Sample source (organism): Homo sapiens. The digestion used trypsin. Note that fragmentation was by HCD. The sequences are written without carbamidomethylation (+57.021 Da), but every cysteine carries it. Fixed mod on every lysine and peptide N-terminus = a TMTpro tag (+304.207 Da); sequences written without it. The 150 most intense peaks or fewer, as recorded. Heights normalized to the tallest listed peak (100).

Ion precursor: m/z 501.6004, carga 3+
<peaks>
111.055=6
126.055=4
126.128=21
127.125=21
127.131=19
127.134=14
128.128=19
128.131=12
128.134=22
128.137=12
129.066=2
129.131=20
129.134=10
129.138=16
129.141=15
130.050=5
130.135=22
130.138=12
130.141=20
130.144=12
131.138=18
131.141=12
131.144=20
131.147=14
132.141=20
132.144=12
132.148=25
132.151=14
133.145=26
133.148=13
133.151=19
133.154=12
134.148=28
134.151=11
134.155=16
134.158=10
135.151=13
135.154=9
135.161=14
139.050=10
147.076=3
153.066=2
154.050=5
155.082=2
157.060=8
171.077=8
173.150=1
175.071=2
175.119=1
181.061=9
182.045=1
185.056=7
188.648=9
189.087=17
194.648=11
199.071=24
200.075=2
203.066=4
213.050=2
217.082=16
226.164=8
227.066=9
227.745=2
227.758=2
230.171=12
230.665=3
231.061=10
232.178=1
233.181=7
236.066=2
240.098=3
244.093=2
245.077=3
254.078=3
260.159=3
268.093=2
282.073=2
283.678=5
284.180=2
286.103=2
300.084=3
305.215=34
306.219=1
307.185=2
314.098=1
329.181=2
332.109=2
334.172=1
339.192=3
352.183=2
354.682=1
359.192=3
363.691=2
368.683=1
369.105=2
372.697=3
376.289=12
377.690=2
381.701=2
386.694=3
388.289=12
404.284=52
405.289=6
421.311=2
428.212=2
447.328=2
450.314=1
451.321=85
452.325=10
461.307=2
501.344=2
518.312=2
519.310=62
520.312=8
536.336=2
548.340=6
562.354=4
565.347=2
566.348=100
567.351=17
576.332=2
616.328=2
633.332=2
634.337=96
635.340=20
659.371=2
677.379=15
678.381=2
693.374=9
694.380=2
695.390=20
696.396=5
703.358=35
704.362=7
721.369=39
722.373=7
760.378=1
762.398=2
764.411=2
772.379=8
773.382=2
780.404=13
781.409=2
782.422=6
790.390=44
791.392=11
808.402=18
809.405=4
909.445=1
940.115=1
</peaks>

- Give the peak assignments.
  451.321 = y1; 226.164 = y1^2; 566.348 = y2; 283.678 = y2^2; 695.390 = y3; 782.422 = y4; 404.284 = b1; 519.310 = b2; 634.337 = b3; 721.369 = b4; 808.402 = b5; 548.340 = y2-H2O; 677.379 = y3-H2O; 339.192 = y3-H2O^2; 764.411 = y4-H2O; 616.328 = b3-H2O; 703.358 = b4-H2O; 790.390 = b5-H2O; 376.289 = a1; 693.374 = a4; 780.404 = a5; 147.076 = int(SS-CO); 157.060 = int(SS-H2O); 175.071 = int(SS); 185.056 = int(DS-H2O); 189.087 = int(SE-CO); 199.071 = int(SE-H2O); 203.066 = int(DS); 217.082 = int(SE); 227.066 = int(ED-H2O); 231.061 = int(DD); 245.077 = int(ED); 314.098 = int(SED-H2O); 332.109 = int(SED); 305.215 = cleaved tag; 126.128 = reporter; 127.125 = reporter; 127.131 = reporter; 127.134 = reporter; 128.128 = reporter; 128.131 = reporter; 128.134 = reporter; 128.137 = reporter; 129.131 = reporter; 129.134 = reporter; 129.138 = reporter; 129.141 = reporter; 130.135 = reporter; 130.138 = reporter; 130.141 = reporter; 130.144 = reporter; 131.138 = reporter; 131.141 = reporter; 131.144 = reporter; 131.147 = reporter; 132.141 = reporter; 132.144 = reporter; 132.148 = reporter; 132.151 = reporter; 133.145 = reporter; 133.148 = reporter; 133.151 = reporter; 133.154 = reporter; 134.148 = reporter; 134.151 = reporter; 134.155 = reporter; 134.158 = reporter; 135.151 = reporter; 135.154 = reporter; 135.161 = reporter; 200.075 = int(SE-H2O)+i; 284.180 = y2^2+i; 306.219 = cleaved tag+i; 405.289 = b1+i; 452.325 = y1+i; 520.312 = b2+i; 567.351 = y2+i; 635.340 = b3+i; 678.381 = y3-H2O+i; 694.380 = a4+i; 696.396 = y3+i; 704.362 = b4-H2O+i; 722.373 = b4+i; 781.409 = a5+i; 791.392 = b5-H2O+i; 809.405 = b5+i

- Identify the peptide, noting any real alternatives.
  1) VDDSSEDK (confidence 0.99)